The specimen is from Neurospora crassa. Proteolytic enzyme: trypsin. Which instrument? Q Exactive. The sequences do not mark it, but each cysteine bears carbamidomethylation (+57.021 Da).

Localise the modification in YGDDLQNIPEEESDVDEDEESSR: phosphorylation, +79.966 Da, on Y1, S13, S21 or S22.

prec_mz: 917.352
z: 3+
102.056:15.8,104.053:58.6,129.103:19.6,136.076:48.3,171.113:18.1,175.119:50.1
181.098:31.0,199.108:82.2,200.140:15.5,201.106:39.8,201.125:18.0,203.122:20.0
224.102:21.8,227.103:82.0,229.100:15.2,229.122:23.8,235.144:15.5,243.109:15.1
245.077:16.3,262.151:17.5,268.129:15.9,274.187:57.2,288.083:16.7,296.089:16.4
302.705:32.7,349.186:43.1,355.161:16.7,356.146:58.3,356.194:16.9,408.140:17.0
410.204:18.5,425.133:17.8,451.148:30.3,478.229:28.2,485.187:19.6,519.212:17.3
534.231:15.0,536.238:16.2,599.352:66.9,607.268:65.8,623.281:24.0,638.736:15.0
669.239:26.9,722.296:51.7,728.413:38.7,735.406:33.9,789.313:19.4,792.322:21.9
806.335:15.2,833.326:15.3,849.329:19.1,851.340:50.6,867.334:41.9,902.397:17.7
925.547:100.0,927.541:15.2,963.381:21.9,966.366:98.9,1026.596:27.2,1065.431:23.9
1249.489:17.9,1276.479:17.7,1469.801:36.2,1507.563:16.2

The modification sits at S13, so the peptide is YGDDLQNIPEEES[+79.9663]DVDEDEESSR. The fragment evidence, y5 at 607.268, y6 at 722.296 and y8 at 966.366, agrees with S13 but not with S21. On the basis of y5 at 607.268, y6 at 722.296 and y8 at 966.366, the site that fits is S13, not S22. Evidence: b4 at 451.148 and b7 at 806.335. Fits S13. Does not fit Y1.

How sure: 99%
Matched peaks: y1 175.119 | y2 262.151 | y3 349.186 | y4 478.229 | y5 607.268 | y6 722.296 | y7 851.340 | y8 966.366 | y9 1065.431 | b4 451.148 | b7 806.335 | y7-H2O 833.326 | y11-H3PO4 1249.489 | y13-H3PO4 1507.563 | y15-H3PO4++ 867.334 | b7-NH3 789.313 | b8-NH3 902.397 | int GDD 288.083 | int PEE 356.146 | int LQN 356.194 | int PEEE 485.187 | imm(E) 102.056 | imm(Y) 136.076